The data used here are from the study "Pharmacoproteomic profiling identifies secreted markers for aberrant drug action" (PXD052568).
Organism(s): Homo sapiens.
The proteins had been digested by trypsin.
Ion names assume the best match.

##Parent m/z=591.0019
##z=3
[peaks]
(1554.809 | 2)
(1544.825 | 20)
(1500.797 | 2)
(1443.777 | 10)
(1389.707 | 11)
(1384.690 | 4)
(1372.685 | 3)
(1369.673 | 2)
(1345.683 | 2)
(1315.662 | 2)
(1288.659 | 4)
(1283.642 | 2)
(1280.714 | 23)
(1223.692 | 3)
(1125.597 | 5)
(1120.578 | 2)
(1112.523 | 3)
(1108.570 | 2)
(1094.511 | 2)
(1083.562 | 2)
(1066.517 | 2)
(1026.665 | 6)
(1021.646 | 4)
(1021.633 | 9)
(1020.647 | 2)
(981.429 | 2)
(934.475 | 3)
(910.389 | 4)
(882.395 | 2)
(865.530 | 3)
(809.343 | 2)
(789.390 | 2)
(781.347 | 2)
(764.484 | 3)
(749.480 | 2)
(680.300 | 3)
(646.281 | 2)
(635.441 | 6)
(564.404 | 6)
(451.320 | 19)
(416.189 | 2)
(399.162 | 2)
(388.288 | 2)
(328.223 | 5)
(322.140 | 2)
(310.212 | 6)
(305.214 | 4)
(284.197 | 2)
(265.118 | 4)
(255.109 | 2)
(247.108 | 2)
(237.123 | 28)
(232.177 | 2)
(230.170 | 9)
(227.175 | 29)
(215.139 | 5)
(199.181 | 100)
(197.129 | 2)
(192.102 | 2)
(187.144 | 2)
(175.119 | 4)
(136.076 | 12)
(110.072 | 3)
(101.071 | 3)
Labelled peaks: 451.320 (y1 +K(+304.21)), 564.404 (y2 +L), 635.441 (y3 +A), 764.484 (y4 +E), 865.530 (y5 +T), 1021.633 (y6 +R), 1223.692 (y8 +SD), 1280.714 (y9 +G), 1443.777 (y10 +Y), 1544.825 (y11 +T), 227.175 (b2 +LI), 328.223 (b3 +T), 310.212 (b3-H2O), 199.181 (a2), 187.144 (int. IT-CO), 197.129 (int. IT-H2O), 215.139 (int. IT), 237.123 (int. TY-CO), 247.108 (int. TY-H2O), 265.118 (int. TY), 322.140 (int. TYG), 416.189 (int. GSDR), 136.076 (imm Y), 305.214 (tag ion)
Rank 1: LITYGSDRTEALK(+304.21), 0.99
Modified residues: a TMTpro tag on K13
Calculated mass: 1769.9848 Da
Error: -0.5 ppm
Intensity explained: 72%
Cleavages seen: 10 of 12
Protein match: Propionyl-CoA carboxylase alpha chain, mitochondrial (PCCA, P05165)
Position in protein: 452-464
Taxon: Homo sapiens
Observed mass: 1769.984 Da
Residues whose order the peaks leave open: S6-D7